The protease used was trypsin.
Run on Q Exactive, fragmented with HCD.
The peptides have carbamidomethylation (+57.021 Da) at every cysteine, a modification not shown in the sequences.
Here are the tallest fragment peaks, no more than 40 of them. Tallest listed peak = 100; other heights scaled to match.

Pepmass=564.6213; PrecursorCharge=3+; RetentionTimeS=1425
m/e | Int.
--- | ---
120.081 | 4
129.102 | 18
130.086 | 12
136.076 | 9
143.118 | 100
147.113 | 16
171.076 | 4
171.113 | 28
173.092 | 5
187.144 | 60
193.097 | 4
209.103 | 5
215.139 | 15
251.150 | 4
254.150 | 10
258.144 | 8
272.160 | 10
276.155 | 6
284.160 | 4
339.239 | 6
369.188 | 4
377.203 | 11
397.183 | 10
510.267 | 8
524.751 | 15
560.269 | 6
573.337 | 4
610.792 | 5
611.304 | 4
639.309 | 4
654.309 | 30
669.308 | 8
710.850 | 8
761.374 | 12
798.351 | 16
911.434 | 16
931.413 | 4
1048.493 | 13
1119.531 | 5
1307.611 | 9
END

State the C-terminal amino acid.
Lysine, i.e. K.

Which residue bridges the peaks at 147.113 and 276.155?
The interval measures 129.042 and matches glutamate (E), residue mass 129.043.

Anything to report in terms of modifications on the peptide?
Nope.

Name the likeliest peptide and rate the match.
* GITISTAHIEYETEK, probability 0.99

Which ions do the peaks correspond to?
143.118	a2
187.144	int(IT-CO)
654.309	y11²⁺
171.113	b2
129.102	y1-H2O
147.113	y1
798.351	y6
911.434	y7
215.139	int(IT)
524.751	y8²⁺
1048.493	y8
761.374	y13²⁺
130.086	y1-NH3
377.203	y3
272.160	b3
254.150	b3-H2O
397.183	int(STAH)
136.076	imm(Y)
1307.611	y11
669.308	y5
710.850	y12²⁺
258.144	y2-H2O
560.269	y9²⁺
276.155	y2
1119.531	y9
173.092	int(TA)
209.103	int(AH)
610.792	y10²⁺
251.150	int(HI)